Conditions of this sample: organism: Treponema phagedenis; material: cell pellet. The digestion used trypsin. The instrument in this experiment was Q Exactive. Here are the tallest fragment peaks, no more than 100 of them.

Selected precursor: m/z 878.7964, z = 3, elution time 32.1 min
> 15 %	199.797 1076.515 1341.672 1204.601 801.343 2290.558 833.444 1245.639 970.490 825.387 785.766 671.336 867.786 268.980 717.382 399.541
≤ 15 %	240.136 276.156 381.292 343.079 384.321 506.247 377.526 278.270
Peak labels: y2 +EK (276.156); y4 +TE (506.247); y9 (1076.515); y10 +K (1204.601); y11 +H (1341.672); y11++ (671.336); b9 (970.490); b2-NH3 (240.136)
Best candidate: KQVNEQATAPLIHKDDVIQTEEK
Confidence: 0.90
Molecular formula: C113H188N32O40 | Mass error: +0.5 ppm | Matched intensity: 40% | Backbone bonds with an ion: 6 of 22 | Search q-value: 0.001 | From protein: Uncharacterized protein (FUT82_10830, A0A0B7GVH1) | Residues: 391-413 | Order taken from the database: K1-A9, P10-I12, D15-Q19, T20-E21, E22-K23